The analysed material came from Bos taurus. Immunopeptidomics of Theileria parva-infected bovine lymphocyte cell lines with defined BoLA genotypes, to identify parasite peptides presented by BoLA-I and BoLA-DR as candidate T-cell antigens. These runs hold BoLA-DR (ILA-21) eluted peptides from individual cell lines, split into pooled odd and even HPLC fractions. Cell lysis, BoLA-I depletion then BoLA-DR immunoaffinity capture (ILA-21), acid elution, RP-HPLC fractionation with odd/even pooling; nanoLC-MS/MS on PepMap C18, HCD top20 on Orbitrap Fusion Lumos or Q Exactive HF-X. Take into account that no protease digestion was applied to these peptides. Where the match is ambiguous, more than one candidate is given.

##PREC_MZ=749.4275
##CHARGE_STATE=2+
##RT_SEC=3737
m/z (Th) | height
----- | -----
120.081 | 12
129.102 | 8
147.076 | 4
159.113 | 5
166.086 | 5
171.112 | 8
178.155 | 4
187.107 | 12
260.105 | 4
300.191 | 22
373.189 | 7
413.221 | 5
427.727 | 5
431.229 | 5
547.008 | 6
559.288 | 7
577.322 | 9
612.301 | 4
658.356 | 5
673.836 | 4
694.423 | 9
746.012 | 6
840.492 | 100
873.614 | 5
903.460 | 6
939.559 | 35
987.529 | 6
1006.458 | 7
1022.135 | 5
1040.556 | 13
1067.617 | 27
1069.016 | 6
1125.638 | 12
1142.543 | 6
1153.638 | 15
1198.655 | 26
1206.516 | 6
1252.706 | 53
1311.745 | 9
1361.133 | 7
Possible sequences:
1. SVIMQVPERIVVAG (0.99)
Elemental formula: C66H116N18O19S | Calculated monoisotopic mass: 1496.8385 Da | Precursor mass error: +1.3 ppm | Explained intensity: 79% | Bond coverage: 9 of 13 | Neutral mass: 1496.840 Da | Residues the ladder does not order: S1-V2, P7-R9, A13-G14
Interpreted peaks: 147.076 y2; 840.492 y8; 939.559 y9; 1067.617 y10; 1198.655 y11; 1311.745 y12; 187.107 b2; 300.191 b3; 431.229 b4; 559.288 b5; 658.356 b6; 1040.556 b9; 1153.638 b10; 577.322 b10++; 1252.706 b11; 413.221 b4-H2O; 159.113 a2; 1125.638 a10; 171.112 int VA; 260.105 int MQ; 373.189 int IMQ; 694.423 int PERIVV